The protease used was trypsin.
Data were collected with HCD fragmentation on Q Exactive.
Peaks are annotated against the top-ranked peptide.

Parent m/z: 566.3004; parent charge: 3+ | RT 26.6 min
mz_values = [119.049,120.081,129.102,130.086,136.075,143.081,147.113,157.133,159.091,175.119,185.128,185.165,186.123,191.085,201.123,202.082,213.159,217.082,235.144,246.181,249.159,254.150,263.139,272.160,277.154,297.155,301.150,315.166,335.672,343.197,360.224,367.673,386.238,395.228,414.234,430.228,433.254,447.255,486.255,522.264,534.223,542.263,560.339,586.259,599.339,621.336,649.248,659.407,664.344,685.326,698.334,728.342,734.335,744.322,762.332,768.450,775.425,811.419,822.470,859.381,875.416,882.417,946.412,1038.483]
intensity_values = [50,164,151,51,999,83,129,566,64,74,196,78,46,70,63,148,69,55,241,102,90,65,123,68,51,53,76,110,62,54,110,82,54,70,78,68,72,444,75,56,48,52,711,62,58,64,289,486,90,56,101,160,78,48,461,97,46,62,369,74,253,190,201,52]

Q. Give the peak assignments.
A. 147.11 y1 +K, 246.18 y2 +V, 360.22 y3 +N, 447.26 y4 +S, 560.34 y5 +I, 659.41 y6 +V, 822.47 y7 +Y, 775.43 y13²⁺, 534.22 b4, 649.25 b5 +D, 762.33 b6 +I, 875.42 b7 +L, 1038.48 b8 +Y, 129.10 y1-H2O, 130.09 y1-NH3, 343.20 y3-NH3, 430.23 y4-NH3, 272.16 y5-NH3²⁺, 698.33 b6-CH4SO, 744.32 b6-H2O, 811.42 b7-CH4SO, 734.34 a6, 185.17 VI-CO internal, 201.12 IS internal, 202.08 SN internal, 213.16 VI internal, 235.14 YV-CO internal, 249.16 LY-CO internal, 263.14 YV internal, 277.15 LY internal, 297.16 ISN-H2O internal, 301.15 SNV internal, 315.17 ISN internal, 414.23 VISN internal, 486.26 KEDI internal, 136.08 imm. Y

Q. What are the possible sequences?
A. M[+15.9949]EKEDILYVISNVK
Est. probability: 99%
Not ruled out: none
Another precursor seems to contribute: ALSMWM[+15.9949]TFK, charge 2, m/z 565.77; its peaks: 185.13 b2, 395.23 y3, 542.26 y4, 728.34 y5, 859.38 y6, 946.41 y7